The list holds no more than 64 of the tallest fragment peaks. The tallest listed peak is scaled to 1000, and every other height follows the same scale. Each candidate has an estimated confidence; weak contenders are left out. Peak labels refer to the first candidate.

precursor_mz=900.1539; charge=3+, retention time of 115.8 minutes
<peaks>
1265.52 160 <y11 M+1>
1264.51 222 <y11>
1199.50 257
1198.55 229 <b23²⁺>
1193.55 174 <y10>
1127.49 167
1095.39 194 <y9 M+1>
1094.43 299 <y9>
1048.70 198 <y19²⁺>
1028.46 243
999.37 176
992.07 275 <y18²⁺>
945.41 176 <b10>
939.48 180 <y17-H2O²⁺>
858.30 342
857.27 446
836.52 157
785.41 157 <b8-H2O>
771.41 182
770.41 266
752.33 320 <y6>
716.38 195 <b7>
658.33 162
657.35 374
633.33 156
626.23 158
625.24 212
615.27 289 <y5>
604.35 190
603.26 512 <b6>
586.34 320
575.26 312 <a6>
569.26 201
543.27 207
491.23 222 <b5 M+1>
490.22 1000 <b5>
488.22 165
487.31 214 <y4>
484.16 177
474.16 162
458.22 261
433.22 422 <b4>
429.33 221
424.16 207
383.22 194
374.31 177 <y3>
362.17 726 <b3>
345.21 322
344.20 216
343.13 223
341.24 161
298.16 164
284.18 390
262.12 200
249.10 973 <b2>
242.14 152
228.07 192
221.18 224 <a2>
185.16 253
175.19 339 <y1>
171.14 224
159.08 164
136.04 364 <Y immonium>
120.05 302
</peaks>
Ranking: {"[Gln->pyro-Glu]-QHLAGLISAAYVNIAVNEVHQLAQR": "very high, 99%"}
PTMs: cyclisation to pyroglutamate on the N-terminus
Chemical formula: C120H192N36O35
Theoretical neutral mass: 2697.4351 Da
Precursor mass error: +1.8 ppm
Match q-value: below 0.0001
Protein's organism: Salmonella phage
Measured neutral mass: 2697.440 Da

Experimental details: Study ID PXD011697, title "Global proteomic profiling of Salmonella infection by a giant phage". Sample from Salmonella phage SPN3US. Sample conditions: material: cells; medium: M9CA medium with glucose. The digest was prepared with trypsin. Spectrometer: Orbitrap Fusion Lumos. MS2 resolution: low (0.5 m/z tolerance).